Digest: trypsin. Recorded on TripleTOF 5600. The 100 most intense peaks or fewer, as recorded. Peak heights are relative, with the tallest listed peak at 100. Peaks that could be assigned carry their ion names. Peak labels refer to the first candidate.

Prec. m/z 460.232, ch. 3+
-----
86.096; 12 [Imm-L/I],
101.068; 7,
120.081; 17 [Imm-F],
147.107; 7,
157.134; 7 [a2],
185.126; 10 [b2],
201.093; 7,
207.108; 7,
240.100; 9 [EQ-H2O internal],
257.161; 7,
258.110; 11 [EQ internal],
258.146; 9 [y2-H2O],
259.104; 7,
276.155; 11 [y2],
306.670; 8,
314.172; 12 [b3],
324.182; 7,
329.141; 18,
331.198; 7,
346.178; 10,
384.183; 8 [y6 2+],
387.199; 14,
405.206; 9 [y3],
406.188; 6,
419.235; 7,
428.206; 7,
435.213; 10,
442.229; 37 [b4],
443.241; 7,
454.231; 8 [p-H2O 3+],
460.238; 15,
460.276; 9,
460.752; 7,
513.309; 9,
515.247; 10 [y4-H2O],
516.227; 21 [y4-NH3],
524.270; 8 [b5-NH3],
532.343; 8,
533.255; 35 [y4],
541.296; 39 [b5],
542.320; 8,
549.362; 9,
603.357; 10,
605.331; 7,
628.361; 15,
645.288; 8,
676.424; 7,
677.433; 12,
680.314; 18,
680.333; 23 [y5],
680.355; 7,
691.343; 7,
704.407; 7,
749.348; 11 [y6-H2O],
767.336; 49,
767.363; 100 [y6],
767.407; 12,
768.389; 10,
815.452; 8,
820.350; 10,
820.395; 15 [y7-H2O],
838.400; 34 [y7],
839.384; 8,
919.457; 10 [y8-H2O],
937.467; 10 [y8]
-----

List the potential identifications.
IAEQVASFQEEK
Est. probability: 0.99

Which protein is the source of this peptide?
Catenin alpha-1 (CTNNA1, P35221), residues 684 to 695.

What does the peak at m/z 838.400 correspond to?
Peak at m/z 838.400, assigned y7: the last 7 residues (ASFQEEK), charge 1+.

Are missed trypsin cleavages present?
No, none.